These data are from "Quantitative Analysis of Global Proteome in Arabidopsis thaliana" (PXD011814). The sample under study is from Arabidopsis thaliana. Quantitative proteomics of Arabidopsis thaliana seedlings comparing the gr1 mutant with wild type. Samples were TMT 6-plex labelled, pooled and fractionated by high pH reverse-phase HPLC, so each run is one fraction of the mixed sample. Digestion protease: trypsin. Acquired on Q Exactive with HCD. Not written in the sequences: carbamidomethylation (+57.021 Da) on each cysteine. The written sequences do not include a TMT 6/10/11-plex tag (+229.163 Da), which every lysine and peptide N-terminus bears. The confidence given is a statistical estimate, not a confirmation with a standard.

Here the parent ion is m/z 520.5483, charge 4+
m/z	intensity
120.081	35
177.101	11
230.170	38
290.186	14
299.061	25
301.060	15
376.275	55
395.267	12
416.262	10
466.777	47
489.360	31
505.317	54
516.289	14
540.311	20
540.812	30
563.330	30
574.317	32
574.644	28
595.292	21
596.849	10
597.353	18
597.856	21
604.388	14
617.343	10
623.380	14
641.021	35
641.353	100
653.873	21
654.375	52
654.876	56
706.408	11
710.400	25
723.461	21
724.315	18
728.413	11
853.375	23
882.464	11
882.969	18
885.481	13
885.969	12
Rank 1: none found